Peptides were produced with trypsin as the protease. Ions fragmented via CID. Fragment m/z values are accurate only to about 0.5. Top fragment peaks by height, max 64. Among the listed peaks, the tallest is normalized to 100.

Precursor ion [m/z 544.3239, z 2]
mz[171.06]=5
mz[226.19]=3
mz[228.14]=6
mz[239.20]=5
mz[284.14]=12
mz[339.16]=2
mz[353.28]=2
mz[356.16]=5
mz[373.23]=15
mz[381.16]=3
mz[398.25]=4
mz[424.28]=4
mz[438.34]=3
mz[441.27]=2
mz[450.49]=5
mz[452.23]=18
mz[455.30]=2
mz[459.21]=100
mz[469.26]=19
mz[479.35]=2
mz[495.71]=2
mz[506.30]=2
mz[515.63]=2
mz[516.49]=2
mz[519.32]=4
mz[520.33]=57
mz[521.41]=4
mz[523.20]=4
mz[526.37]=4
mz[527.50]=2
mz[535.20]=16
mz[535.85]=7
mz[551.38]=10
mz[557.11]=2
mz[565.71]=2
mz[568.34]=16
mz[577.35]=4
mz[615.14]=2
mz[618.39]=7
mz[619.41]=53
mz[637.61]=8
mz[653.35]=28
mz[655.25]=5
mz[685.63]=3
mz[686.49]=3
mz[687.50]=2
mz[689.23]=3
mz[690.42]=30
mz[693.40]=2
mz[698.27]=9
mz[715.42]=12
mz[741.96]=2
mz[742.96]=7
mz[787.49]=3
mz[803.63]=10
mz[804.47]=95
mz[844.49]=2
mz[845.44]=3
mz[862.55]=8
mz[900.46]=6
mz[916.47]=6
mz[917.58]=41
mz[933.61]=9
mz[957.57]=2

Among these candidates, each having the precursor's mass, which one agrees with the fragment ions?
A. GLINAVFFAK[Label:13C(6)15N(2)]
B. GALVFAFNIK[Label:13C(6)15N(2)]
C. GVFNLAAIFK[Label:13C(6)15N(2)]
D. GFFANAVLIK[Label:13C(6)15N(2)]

A. Matched fragment ions of the b and y series: 17 for A, 2 for B, 3 for C and 4 for D.

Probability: 99%
Explained peaks: 226.19: y2 | 373.23: y3 | 520.33: y4 | 619.41: y5 | 690.42: y6 | 804.47: y7 | 917.58: y8 | 459.21: y8++ | 171.06: b2 | 284.14: b3 | 398.25: b4 | 469.26: b5 | 568.34: b6 | 715.42: b7 | 862.55: b8 | 933.61: b9 | 356.16: y3-NH3 | 787.49: y7-NH3 | 900.46: y8-NH3 | 381.16: b4-NH3 | 452.23: b5-NH3 | 551.38: b6-NH3 | 844.49: b8-H2O | 845.44: b8-NH3 | 916.47: b9-NH3 | 441.27: a5 | 535.20: parent-H2O++ | 521.41: y4 M+1